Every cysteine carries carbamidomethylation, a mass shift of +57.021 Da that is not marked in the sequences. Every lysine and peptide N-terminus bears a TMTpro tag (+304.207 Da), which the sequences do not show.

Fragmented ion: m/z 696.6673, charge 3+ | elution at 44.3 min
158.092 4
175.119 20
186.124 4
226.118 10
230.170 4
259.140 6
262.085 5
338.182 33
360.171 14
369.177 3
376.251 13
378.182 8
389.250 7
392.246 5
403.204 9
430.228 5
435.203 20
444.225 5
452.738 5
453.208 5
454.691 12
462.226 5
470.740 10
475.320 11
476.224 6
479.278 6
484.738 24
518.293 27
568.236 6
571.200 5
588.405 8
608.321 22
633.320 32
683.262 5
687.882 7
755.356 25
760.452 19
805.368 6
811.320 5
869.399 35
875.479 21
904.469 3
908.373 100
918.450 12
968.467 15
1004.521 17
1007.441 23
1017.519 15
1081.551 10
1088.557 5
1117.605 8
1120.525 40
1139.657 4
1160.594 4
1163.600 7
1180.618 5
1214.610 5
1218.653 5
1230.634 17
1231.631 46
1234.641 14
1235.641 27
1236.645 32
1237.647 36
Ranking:
* SSEM(ox)NVLVPQDDDYR [confident]
Mods: oxidation on M4
Molecular formula: C81[13C]7H139N21[15N]2O33S
Monoisotopic mass: 2086.9802 Da
Error: -0.1 ppm
Protein match: Adenylyl cyclase-associated protein 2 (Cap2, Q9CYT6)
Residues: 436-450
Species: Mus musculus
Order not fixed by the main ion series: none
Identified fragments:
175.119 y1 +R
338.182 y2 +Y
453.208 y3 +D
568.236 y4 +D
683.262 y5 +D
811.320 y6 +Q
908.373 y7 +P
454.691 y7^2+
1007.441 y8 +V
1120.525 y9 +L
805.368 y13^2+
392.246 b1 +S
479.278 b2 +S
608.321 b3 +E
755.356 b4 +M(ox)
869.399 b5 +N
968.467 b6 +V
1081.551 b7 +L
1180.618 b8 +V
158.092 y1-NH3
435.203 y3-H2O
904.469 b6-CH4SO
1163.600 b8-NH3
226.118 int PQ
262.085 int M(ox)N
571.200 int PQDDD
Likely interfering peptide: AVLGDDEITR [z=2] - y3 389.250, b2 475.320, y4 518.293, b3 588.405, y5 633.320, b5 760.452, b6 875.479, y8 918.450, b7 1004.521, y9 1017.519, b8 1117.605, b9 1218.653

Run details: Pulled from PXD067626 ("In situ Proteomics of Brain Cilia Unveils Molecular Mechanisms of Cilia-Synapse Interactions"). Taxon: Mus musculus. The sample: extract: streptavidin-enriched biotinylated proteins; fraction: fraction 2. Digestion enzyme: trypsin. The spectra were recorded with HCD fragmentation.